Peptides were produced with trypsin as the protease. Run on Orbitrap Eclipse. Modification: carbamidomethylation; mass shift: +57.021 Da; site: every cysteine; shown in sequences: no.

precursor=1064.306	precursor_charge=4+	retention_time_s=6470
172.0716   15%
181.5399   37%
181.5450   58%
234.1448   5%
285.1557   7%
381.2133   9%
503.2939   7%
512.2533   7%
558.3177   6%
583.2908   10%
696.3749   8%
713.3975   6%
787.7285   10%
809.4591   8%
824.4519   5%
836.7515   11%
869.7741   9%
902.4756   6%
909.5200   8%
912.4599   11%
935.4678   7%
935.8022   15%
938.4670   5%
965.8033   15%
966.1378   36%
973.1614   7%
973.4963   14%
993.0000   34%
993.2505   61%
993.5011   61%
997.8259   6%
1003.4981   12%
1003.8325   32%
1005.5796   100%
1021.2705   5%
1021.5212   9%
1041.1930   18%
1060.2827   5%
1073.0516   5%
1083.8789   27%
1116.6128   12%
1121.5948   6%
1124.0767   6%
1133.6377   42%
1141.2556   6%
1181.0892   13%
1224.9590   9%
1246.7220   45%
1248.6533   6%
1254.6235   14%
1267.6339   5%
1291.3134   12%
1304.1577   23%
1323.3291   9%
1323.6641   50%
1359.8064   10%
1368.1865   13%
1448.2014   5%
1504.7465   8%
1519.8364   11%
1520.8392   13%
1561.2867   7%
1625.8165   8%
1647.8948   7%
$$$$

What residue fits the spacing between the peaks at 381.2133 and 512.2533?
They sit 131.0400 apart, and that matches methionine (M) (residue mass 131.0405).

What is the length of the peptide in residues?
The peptide is 37 residues long.

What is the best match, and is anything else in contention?
KPSWLTPVPDSHKLTDQDVTDFVQCIIQPVLLAMFSK, secure, 99%

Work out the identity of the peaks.
234.14 -> y2 | 381.21 -> y3 | 503.29 -> y9^2 | 512.25 -> y4 | 558.32 -> y10-H2O^2 | 583.29 -> y5 | 696.37 -> y6 | 713.40 -> b6 | 787.73 -> b21^3 | 809.46 -> y7 | 824.45 -> y14^2 | 836.75 -> b22^3 | 869.77 -> b23^3 | 909.52 -> b8 | 912.46 -> b24^3 | 965.80 -> b25^3 | 966.14 -> b25^3 isotope | 1003.50 -> b26^3 | 1003.83 -> b26^3 isotope | 1005.58 -> y9 | 1041.19 -> b27^3 | 1073.05 -> b19^2 | 1083.88 -> b28^3 | 1116.61 -> y10-NH3 | 1121.59 -> b10 | 1133.64 -> y10 | 1181.09 -> b21^2 | 1246.72 -> y11 | 1254.62 -> b22^2 | 1304.16 -> b23^2 | 1359.81 -> y12 | 1368.19 -> b24^2 | 1448.20 -> b25^2 | 1504.75 -> b26^2 | 1519.84 -> y13 | 1520.84 -> y13 isotope | 1561.29 -> b27^2 | 1647.89 -> y14

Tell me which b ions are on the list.
b6, b8, b10, b19, b21, b22, b23, b24, b25, b26, b27 and b28.

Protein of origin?
Proteasome activator complex subunit 4 (PSME4, Q14997), residues 375 to 411.